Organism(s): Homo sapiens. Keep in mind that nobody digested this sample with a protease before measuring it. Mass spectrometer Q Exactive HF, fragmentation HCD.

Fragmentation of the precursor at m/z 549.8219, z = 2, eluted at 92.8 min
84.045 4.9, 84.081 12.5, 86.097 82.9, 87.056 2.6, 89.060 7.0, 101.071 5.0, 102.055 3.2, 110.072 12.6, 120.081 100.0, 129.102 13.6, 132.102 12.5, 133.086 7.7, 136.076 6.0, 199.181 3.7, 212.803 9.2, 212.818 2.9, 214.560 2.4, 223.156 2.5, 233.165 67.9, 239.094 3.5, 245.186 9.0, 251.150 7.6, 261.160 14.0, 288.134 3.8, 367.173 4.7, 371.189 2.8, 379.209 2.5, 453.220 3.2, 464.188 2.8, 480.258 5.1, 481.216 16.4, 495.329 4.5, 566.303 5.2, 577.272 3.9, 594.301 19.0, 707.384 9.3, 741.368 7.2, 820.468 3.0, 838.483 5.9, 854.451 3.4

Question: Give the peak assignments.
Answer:
132.10,y1 +L
245.19,y2 +L
495.33,y4 +HI
838.48,y7 +NTQ
261.16,b2 +FL
741.37,b6
371.19,b6^2
854.45,b7 +I
820.47,y7-H2O
233.17,a2
223.16,internal HI-CO
251.15,internal HI
367.17,internal TQH
379.21,internal QHI
480.26,internal TQHI
481.22,internal NTQH
84.05,immonium Q-NH3
86.10,immonium L/I
87.06,immonium N
101.07,immonium Q
110.07,immonium H
120.08,immonium F

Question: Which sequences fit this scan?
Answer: FLNTQHILL (prob. 99%)

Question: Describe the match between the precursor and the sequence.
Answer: Calc. m/z 549.8189, error +5.4 ppm.

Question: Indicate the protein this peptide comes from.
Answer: Multidrug and toxin extrusion protein 1 (SLC47A1, Q96FL8), residues 134 to 142 (other genes whose proteins hold it: 1).

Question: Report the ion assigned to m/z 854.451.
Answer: The ion b7 accounts for m/z 854.451: the first 7 residues (FLNTQHI), charge 1+.